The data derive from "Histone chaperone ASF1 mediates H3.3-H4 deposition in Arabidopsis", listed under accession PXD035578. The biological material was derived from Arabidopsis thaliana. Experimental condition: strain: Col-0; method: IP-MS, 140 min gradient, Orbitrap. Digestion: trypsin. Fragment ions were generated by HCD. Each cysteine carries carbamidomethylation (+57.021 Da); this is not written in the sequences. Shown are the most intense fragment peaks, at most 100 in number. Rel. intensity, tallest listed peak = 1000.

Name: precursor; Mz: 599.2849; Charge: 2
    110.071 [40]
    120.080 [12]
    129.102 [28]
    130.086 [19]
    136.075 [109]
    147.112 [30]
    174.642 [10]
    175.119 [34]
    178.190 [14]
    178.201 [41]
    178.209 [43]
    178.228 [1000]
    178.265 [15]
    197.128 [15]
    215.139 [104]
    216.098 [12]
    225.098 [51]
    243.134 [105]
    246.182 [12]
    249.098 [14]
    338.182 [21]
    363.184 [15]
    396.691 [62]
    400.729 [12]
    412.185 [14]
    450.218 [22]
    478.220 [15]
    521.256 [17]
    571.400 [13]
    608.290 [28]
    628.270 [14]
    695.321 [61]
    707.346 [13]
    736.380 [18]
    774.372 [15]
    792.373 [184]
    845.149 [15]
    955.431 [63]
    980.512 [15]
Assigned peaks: 147.112: y1 +K, 363.184: y3 +SE, 450.218: y4 +S, 521.256: y5 +A, 608.290: y6 +S, 695.321: y7 +S, 792.373: y8 +P, 396.691: y8 2+, 955.431: y9 +Y, 478.220: y9 2+, 243.134: b2 +LE, 129.102: y1-H2O, 130.086: y1-NH3, 774.372: y8-H2O, 215.139: a2, 136.075: imm(Y)
Potential peptides: {"LEYPSSASSEK": "firm"}
Modified residues: none
Precursor error: -0.7 ppm
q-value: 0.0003
Neutral mass: 1196.555 Da